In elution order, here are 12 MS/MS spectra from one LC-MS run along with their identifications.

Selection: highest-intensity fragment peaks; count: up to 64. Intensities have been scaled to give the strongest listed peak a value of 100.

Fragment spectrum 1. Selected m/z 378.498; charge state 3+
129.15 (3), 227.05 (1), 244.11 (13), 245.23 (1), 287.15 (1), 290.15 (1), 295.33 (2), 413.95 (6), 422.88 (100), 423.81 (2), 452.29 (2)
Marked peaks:
- 295.33: y4(2+)
- 422.88: y7(2+)
- 244.11: y6-18(3+)
- 413.95: y7-18(2+)
Call: EC[Carbamidomethyl]PGTHNYR
Confidence in the match: 90%
Not ruled out: nothing close
Theoretical neutral mass: 1132.4720 Da; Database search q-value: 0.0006; Precursor neutral mass: 1132.472 Da

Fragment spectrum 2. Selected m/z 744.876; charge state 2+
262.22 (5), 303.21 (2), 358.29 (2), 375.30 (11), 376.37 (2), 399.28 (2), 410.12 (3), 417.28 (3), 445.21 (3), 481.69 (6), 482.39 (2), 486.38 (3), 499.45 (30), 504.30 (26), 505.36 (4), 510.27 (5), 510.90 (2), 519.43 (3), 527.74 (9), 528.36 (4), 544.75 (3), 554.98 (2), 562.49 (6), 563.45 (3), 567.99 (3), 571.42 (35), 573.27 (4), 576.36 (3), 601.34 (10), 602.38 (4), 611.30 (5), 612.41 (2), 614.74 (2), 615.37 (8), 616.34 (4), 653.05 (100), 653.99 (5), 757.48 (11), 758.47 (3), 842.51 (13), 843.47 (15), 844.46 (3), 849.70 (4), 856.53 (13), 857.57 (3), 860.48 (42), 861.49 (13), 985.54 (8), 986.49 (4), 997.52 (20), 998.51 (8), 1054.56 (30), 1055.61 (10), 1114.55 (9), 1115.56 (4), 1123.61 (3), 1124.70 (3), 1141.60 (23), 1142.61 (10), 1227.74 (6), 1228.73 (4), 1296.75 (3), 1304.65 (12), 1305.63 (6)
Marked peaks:
- 262.22: y2
- 375.30: y3
- 504.30: y4
- 860.48: y7
- 997.52: y8
- 499.45: y8(2+)
- 1054.56: y9
- 527.74: y9(2+)
- 1141.60: y10
- 571.42: y10(2+)
- 1304.65: y11
- 653.05: y11(2+)
- 757.48: b7
- 856.53: b8
- 985.54: b9
- 1114.55: b10
- 1227.74: b11
- 358.29: y3-17
- 486.38: y4-18
- 615.37: y5-18
- 842.51: y7-18
- 843.47: y7-17
- 1123.61: y10-18
- 417.28: b4-18
- 611.30: b6-18
- 1296.75: b12-18
- 601.34: a6
- 376.37: y3 M+1
- 505.36: y4 M+1
- 612.41: b6-18 M+1
- 758.47: b7 M+1
- 844.46: y7-17 M+1
- 857.57: b8 M+1
- 861.49: y7 M+1
- 986.49: b9 M+1
- 998.51: y8 M+1
- 1055.61: y9 M+1
- 1115.56: b10 M+1
- 1142.61: y10 M+1
- 1228.73: b11 M+1
- 1305.63: y11 M+1
Call: ALYSGHQVEEISR
Confidence in the match: 99%
Not ruled out: nothing close
Theoretical neutral mass: 1487.7369 Da; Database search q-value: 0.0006; Precursor neutral mass: 1487.737 Da

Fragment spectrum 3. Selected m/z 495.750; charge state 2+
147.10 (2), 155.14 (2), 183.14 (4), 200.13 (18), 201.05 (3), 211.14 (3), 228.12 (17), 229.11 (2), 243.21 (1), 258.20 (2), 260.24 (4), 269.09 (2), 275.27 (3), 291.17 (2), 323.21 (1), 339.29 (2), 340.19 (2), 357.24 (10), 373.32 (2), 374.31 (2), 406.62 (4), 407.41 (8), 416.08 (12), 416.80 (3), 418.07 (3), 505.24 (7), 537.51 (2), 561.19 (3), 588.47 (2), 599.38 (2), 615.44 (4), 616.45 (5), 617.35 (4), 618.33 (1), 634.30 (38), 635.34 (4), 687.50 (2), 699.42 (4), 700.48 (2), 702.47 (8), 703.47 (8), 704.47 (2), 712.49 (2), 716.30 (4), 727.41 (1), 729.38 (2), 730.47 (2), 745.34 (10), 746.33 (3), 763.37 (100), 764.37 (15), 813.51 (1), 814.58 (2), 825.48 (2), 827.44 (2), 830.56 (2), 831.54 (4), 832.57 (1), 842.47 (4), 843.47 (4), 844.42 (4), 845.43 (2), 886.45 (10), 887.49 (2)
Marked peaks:
- 147.10: y1
- 275.27: y2
- 505.24: y4
- 634.30: y5
- 763.37: y6
- 228.12: b2
- 716.30: b6
- 844.42: b7
- 745.34: y6-18
- 211.14: b2-17
- 599.38: b5-18
- 699.42: b6-17
- 827.44: b7-17
- 200.13: a2
- 357.24: b3 or y3-17
- 635.34: y5 M+1
- 700.48: b6-17 M+1
- 764.37: y6 M+1
- 845.43: b7 M+1
Call: NLEEMVQK
Confidence in the match: 99%
Not ruled out: nothing close
Theoretical neutral mass: 989.4852 Da; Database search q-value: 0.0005; Precursor neutral mass: 989.485 Da

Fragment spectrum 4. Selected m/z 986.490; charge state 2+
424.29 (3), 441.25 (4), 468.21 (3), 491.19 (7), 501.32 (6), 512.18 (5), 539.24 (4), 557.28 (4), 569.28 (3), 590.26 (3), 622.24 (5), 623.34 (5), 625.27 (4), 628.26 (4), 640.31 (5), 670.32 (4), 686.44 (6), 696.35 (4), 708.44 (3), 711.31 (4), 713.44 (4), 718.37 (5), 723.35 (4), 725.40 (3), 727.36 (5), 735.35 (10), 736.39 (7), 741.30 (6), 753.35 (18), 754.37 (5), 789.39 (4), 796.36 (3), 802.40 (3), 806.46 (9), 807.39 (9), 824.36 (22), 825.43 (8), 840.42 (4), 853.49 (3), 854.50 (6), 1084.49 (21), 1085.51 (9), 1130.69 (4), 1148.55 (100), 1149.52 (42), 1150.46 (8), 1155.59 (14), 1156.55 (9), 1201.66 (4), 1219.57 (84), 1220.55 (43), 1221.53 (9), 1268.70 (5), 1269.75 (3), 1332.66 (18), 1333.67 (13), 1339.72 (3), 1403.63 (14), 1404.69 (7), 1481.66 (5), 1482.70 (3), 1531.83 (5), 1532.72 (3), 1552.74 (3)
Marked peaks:
- 491.19: y5
- 590.26: y6
- 1148.55: y11
- 1219.57: y12
- 1332.66: y13
- 1403.63: y14
- 1531.83: y15
- 441.25: b5
- 569.28: b6
- 640.31: b7
- 753.35: b8
- 824.36: b9
- 1481.66: b15
- 1552.74: b16
- 424.29: b5-17
- 622.24: b7-18
- 735.35: b8-18
- 806.46: b9-18
- 725.40: a8
- 796.36: a9
- 754.37: b8 M+1
- 825.43: b9 M+1
- 1149.52: y11 M+1
- 1220.55: y12 M+1
- 1333.67: y13 M+1
- 1404.69: y14 M+1
- 1482.70: b15 M+1
- 1532.72: y15 M+1
Call: GPASQQAIAPTNM[Oxidation]VVATGDK
Confidence in the match: 90%
Not ruled out: nothing close
Theoretical neutral mass: 1970.9731 Da; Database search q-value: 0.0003; Precursor neutral mass: 1970.965 Da

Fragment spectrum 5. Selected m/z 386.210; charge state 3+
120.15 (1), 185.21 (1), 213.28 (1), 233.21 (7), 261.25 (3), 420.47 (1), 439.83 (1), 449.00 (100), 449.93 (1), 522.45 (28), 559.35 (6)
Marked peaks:
- 449.00: y8(2+)
- 522.45: y9(2+)
- 261.25: b2
- 233.21: a2
Call: IFGGEDHIIR
Confidence in the match: 90%
Not ruled out: nothing close
Theoretical neutral mass: 1155.6037 Da; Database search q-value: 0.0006; Precursor neutral mass: 1155.608 Da

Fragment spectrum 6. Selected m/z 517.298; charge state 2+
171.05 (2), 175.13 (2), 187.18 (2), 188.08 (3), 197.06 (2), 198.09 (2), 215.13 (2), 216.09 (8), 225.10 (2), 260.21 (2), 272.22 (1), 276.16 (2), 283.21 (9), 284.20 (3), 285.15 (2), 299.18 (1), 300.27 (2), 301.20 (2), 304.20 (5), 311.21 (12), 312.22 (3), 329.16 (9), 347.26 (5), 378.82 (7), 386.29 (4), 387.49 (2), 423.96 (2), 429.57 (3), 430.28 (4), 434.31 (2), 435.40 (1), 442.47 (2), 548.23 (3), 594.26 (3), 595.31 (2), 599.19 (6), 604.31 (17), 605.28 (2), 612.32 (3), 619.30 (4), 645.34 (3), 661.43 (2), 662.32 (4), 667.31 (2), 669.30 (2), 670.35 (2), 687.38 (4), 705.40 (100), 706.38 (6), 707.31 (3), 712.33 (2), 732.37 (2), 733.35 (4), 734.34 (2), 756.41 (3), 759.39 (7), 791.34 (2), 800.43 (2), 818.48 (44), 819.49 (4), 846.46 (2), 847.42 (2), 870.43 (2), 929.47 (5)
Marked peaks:
- 347.26: y3
- 604.31: y6
- 705.40: y7
- 818.48: y8
- 216.09: b2
- 329.16: b3
- 430.28: b4
- 386.29: y4-18
- 311.21: b3-18
- 612.32: b6-18
- 669.30: b7-18
- 756.41: b8-18
- 188.08: a2
- 605.28: y6 M+1
- 706.38: y7 M+1
- 819.49: y8 M+1
Call: NTITSIGSLK
Confidence in the match: 99%
Not ruled out: nothing close
Theoretical neutral mass: 1032.5815 Da; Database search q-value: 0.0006; Precursor neutral mass: 1032.581 Da

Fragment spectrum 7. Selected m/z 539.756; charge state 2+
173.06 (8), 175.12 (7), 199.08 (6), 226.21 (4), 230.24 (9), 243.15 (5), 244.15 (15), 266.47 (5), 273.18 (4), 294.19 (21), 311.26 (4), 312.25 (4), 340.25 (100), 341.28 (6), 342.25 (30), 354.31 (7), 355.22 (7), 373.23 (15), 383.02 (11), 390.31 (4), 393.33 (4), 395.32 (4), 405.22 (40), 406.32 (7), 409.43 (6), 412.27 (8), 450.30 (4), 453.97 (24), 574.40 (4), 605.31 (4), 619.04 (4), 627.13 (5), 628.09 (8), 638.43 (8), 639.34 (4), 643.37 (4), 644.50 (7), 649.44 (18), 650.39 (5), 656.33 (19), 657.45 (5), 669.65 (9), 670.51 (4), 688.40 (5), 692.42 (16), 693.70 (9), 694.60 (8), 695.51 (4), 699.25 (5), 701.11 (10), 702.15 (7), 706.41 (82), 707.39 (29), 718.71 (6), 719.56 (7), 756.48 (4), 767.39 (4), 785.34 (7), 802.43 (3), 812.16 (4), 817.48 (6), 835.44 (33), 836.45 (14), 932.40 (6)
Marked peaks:
- 294.19: y2
- 649.44: y5
- 706.41: y6
- 835.44: y7
- 453.97: y8(2+)
- 173.06: b2
- 244.15: b3
- 373.23: b4
- 656.33: b7
- 785.34: b8
- 932.40: b9
- 405.22: y3-18
- 688.40: y6-18
- 817.48: y7-18
- 226.21: b3-18
- 412.27: b5-18
- 638.43: b7-18
- 767.39: b8-18
- 406.32: y3-18 M+1
- 639.34: b7-18 M+1
- 650.39: y5 M+1
- 657.45: b7 M+1
- 707.39: y6 M+1
- 836.45: y7 M+1
Call: DGAEGLLEM[Oxidation]K
Confidence in the match: 99%
Not ruled out: nothing close
Theoretical neutral mass: 1077.5012 Da; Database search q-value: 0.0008; Precursor neutral mass: 1077.497 Da

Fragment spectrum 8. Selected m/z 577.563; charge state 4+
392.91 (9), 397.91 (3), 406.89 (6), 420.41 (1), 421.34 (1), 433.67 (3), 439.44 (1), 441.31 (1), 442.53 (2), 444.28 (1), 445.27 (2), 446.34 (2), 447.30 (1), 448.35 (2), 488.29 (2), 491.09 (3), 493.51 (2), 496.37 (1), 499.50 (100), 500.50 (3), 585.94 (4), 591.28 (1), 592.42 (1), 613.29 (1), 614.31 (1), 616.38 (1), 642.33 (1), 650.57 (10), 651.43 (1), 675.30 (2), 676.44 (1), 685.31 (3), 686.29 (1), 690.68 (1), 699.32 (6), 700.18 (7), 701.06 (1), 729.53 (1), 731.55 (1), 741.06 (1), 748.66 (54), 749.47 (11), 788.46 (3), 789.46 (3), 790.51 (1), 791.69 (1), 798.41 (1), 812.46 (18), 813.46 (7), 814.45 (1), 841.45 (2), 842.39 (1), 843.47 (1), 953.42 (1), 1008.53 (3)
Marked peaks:
- 442.53: y8(2+)
- 585.94: y11(2+)
- 650.57: y12(2+)
- 700.18: y13(2+)
- 499.50: y14(3+)
- 699.32: b7
- 1008.53: b10
- 748.66: y14(2+) or b15(2+)
- 812.46: y7 or b8
Call: AIRDGEGLPVEGTEARPTLPTK
Confidence in the match: 90%
Not ruled out: nothing close
Theoretical neutral mass: 2306.2230 Da; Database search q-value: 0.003; Precursor neutral mass: 2306.223 Da

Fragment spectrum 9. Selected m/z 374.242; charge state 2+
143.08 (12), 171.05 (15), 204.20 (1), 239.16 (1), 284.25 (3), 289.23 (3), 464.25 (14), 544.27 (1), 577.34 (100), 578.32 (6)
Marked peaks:
- 204.20: y2
- 464.25: y4
- 577.34: y5
- 289.23: y5(2+)
- 171.05: b2
- 284.25: b3
- 544.27: b5
- 143.08: a2
- 578.32: y5 M+1
Call: AVLFLGK
Confidence in the match: 98%
Not ruled out: nothing close
Theoretical neutral mass: 746.4691 Da; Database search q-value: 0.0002; Precursor neutral mass: 746.469 Da

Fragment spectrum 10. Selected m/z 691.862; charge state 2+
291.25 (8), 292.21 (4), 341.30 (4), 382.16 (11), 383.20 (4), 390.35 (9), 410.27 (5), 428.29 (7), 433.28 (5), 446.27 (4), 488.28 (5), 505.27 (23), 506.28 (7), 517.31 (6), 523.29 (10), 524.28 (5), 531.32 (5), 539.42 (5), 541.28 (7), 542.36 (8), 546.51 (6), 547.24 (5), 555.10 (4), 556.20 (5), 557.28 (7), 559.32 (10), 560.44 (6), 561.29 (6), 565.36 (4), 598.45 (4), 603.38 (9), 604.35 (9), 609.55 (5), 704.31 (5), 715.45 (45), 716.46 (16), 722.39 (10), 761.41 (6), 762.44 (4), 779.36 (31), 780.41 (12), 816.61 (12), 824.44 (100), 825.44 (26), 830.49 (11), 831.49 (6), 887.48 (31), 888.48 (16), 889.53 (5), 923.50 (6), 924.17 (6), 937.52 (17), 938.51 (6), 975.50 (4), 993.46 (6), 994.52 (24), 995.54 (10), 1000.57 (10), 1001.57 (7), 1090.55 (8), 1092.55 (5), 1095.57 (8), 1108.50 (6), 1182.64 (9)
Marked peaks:
- 291.25: y3
- 390.35: y4
- 505.27: y5
- 604.35: y6
- 824.44: y8
- 937.52: y9
- 994.52: y10
- 1095.57: y11
- 1182.64: y12
- 446.27: b5
- 559.32: b6
- 722.39: b7
- 779.36: b8
- 993.46: b10
- 1092.55: b11
- 488.28: y5-17
- 428.29: b5-18
- 541.28: b6-18
- 704.31: b7-18
- 761.41: b8-18
- 975.50: b10-18
- 531.32: a6
- 506.28: y5 M+1
- 780.41: b8 M+1
- 825.44: y8 M+1
- 938.51: y9 M+1
- 995.54: y10 M+1
Call: LSSTGIYGVDVSGK
Confidence in the match: 99%
Not ruled out: nothing close
Theoretical neutral mass: 1381.7089 Da; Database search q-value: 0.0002; Precursor neutral mass: 1381.709 Da

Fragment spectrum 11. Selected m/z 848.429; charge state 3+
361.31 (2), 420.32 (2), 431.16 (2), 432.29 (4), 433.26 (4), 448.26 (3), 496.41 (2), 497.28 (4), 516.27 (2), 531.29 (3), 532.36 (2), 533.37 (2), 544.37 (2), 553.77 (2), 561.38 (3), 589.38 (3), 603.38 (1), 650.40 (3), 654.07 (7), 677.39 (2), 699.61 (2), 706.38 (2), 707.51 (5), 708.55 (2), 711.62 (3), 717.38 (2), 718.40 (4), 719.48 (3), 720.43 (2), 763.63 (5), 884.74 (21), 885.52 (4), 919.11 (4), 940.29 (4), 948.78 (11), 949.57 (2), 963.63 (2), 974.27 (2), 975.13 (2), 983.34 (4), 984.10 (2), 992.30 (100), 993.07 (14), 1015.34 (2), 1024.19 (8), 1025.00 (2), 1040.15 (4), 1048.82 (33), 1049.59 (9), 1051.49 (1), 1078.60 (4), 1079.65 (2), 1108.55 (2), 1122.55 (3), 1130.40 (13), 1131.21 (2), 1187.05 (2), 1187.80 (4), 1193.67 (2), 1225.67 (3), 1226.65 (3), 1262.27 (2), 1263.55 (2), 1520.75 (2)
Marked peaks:
- 497.28: y5
- 707.51: y7
- 496.41: y9(2+)
- 589.38: y11(2+)
- 654.07: y12(2+)
- 711.62: y13(2+)
- 884.74: y16(2+)
- 948.78: y17(2+)
- 992.30: y18(2+)
- 1048.82: y19(2+)
- 1130.40: y20(2+)
- 1187.05: y21(2+)
- 448.26: b4
- 561.38: b5
- 1122.55: b10
- 919.11: b16(2+)
- 1024.19: b18(2+)
- 708.55: y7 M+1
Call: GLNYISQAQFDEADRQPLPGAPR
Confidence in the match: 99%
Not ruled out: nothing close
Theoretical neutral mass: 2542.2564 Da; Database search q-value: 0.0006; Precursor neutral mass: 2542.265 Da

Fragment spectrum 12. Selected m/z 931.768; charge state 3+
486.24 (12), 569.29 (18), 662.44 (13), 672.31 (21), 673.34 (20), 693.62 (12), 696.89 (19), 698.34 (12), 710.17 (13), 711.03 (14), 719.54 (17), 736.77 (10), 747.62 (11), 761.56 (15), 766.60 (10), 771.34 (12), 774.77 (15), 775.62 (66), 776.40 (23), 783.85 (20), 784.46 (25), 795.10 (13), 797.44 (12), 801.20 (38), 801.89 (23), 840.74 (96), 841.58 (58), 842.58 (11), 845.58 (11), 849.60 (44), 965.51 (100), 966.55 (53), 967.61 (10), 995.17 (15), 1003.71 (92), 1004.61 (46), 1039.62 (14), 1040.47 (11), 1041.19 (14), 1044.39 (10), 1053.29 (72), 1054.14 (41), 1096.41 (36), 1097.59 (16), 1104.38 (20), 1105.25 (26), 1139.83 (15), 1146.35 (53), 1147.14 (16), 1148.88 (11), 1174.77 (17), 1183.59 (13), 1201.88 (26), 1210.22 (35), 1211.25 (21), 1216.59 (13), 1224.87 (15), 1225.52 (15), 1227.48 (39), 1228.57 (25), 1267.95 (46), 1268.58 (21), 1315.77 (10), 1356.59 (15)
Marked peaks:
- 569.29: y5
- 698.34: y6
- 797.44: y7
- 965.51: y9
- 1096.41: y10
- 1227.48: y11
- 1356.59: y12
- 747.62: y13(2+)
- 1003.71: y17(2+)
- 1053.29: y18(2+)
- 1146.35: y19(2+)
- 1210.22: y20(2+)
- 1267.95: y21(2+)
- 845.58: y21(3+)
- 719.54: b11(2+)
- 783.85: b12(2+)
- 849.60: b13(2+)
- 1148.88: b19(2+)
- 1039.62: b17-18(2+)
- 966.55: y9 M+1
- 1097.59: y10 M+1
- 1228.57: y11 M+1
Call: QMDQWVELNRHEMMPAVEASTYK
Confidence in the match: 99%
Not ruled out: nothing close
Theoretical neutral mass: 2792.2720 Da; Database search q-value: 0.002; Precursor neutral mass: 2792.282 Da

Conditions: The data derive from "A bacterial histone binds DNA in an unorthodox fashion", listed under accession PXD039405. The study tests whether the histone-fold protein Bd0055 is an abundant chromatin component in the predatory bacterium Bdellovibrio bacteriovorus. Label-free proteomics was done on whole cell extracts of attack-phase cells and on sucrose-gradient fractions (soluble top fraction versus nucleoid fraction) to measure protein abundance and nucleoid enrichment. This deposit holds whole cell extract runs and top-fraction runs, each in duplicate. Experimental condition: organism: Bdellovibrio bacteriovorus; material: cells; extract: sucrose gradient top fraction (soluble cytosolic proteins); method: LTQ Orbitrap Velos, CID, 120 min stepped gradient. Enzymatic digestion was performed using trypsin. Note that fragmentation was by CID. Fragment tolerance: 0.5 m/z.